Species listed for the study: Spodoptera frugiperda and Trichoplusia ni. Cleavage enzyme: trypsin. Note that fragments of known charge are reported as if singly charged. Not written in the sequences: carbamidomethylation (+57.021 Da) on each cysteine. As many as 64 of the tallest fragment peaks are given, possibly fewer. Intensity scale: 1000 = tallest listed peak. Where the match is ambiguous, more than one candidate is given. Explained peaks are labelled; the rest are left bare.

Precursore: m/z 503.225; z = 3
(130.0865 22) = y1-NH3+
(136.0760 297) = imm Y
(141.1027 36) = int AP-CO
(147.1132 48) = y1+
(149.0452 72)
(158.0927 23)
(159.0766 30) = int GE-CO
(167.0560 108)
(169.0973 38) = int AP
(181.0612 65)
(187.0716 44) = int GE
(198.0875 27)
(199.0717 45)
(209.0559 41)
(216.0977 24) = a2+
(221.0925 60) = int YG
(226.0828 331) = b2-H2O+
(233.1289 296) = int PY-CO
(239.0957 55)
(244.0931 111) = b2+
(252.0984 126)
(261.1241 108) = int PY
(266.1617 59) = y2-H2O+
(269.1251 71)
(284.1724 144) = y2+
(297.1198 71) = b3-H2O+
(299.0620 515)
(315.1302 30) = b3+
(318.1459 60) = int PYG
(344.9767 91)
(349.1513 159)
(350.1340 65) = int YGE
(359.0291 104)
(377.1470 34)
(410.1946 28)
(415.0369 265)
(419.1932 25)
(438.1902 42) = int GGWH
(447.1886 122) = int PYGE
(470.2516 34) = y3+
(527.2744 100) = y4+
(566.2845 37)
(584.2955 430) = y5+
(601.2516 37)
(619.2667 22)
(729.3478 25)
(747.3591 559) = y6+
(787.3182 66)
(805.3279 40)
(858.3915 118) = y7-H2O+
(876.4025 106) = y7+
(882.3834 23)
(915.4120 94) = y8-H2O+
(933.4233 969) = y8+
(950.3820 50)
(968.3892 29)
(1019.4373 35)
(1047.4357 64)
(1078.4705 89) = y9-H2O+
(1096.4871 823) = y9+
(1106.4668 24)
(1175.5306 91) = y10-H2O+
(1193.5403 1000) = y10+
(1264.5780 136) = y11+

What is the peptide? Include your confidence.
ENAPYGEYGGWHK
Match probability: 99%

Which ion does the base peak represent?
m/z 1193.5403 is assigned as y10+, that is, the last 10 residues (PYGEYGGWHK), charge 1+.